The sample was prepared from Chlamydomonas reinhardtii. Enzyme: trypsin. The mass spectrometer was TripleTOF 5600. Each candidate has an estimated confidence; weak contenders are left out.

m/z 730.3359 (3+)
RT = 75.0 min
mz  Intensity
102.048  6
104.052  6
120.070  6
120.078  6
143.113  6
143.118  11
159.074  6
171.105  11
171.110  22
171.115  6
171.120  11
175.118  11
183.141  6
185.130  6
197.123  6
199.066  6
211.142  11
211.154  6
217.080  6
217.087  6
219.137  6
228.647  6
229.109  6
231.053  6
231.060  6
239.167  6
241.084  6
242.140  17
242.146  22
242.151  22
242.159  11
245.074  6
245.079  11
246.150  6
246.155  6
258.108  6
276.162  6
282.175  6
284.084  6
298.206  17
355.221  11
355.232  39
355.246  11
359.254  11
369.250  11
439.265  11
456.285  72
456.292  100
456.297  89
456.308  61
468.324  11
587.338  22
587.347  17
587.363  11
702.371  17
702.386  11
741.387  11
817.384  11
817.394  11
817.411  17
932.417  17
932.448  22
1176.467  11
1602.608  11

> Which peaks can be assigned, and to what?
  175.118 y1
  246.155 y2
  456.292 y4
  228.647 y4^2
  587.338 y5
  702.371 y6
  817.384 y7
  932.417 y8
  1176.467 y10
  171.115 b2
  242.151 b3
  355.232 b4
  468.324 b5
  1602.608 b15
  439.265 y4-NH3
  143.118 a2
  104.052 immonium M

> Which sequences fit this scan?
AVALLGEDDEDEDDDMPLAR
Estimated probability: 99%

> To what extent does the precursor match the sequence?
Computed m/z 730.3232, giving +17.4 ppm error.

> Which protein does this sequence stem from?
Pescadillo homolog (CHLRE_16g683793v5, A0A2K3CU29), residues 399 to 418.

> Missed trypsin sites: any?
The peptide contains none.